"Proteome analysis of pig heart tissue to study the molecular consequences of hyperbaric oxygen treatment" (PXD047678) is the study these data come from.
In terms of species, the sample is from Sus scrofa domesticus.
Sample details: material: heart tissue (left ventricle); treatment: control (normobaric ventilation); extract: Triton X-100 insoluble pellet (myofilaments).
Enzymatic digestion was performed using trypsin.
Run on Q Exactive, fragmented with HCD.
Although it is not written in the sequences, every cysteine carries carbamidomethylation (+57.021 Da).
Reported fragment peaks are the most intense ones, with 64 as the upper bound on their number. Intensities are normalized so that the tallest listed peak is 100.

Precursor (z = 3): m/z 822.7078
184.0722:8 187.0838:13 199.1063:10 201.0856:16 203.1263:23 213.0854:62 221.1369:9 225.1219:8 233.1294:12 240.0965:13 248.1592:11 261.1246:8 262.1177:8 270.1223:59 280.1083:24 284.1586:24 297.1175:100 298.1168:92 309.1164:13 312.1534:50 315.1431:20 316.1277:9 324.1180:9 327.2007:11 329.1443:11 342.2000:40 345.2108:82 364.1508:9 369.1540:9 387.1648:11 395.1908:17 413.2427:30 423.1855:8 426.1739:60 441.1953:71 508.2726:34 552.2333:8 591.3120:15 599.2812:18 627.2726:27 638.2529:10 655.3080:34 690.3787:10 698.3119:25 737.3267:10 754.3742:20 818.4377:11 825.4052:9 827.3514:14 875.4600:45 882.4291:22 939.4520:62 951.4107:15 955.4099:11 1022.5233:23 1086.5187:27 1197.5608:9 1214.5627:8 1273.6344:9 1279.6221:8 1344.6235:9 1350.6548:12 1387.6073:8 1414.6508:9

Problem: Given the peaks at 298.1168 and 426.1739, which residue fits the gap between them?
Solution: Subtraction gives 128.0571, which matches the residue mass of glutamine (Q) (128.0586).

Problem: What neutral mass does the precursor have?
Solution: Subtract 1.00728 from the m/z and multiply the result by 3: 2465.102 Da.

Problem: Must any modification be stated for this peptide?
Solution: Yep: cyclisation to pyroglutamate on the N-terminus and oxidation on M17.

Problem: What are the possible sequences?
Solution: [Gln->pyro-Glu]-QWQPDVEWAEQFGGAVM[Oxidation]YPTK, probability 99%

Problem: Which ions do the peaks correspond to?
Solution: internal-PT 199.1063; internal-AE 201.0856; internal-PD 213.0854; y2 248.1592; internal-FGG 262.1177; a2 270.1223; b2-H2O 280.1083; b2 298.1168; internal-PDV 312.1534; internal-WQ 315.1431; internal-EW 316.1277; y3-H2O 327.2007; internal-AEQ 329.1443; y3 345.2108; internal-EWA-H2O 369.1540; internal-EWA 387.1648; b3 426.1739; internal-PDVE 441.1953; y4 508.2726; y5-CH4SO 591.3120; y11-NH3^2 599.2812; internal-PDVEW 627.2726; b5 638.2529; y5 655.3080; y6-CH4SO 690.3787; internal-PDVEWA 698.3119; b6 737.3267; y6 754.3742; y8-CH4SO 818.4377; y7 825.4052; y9-CH4SO 875.4600; y8 882.4291; y9 939.4520; y10-CH4SO 1022.5233; y10 1086.5187; y11-NH3 1197.5608; y12-CH4SO 1279.6221; y13-CH4SO 1350.6548; y13 1414.6508

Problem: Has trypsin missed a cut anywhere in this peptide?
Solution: Missed sites: 0.

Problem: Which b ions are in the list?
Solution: b2, b3, b5 and b6.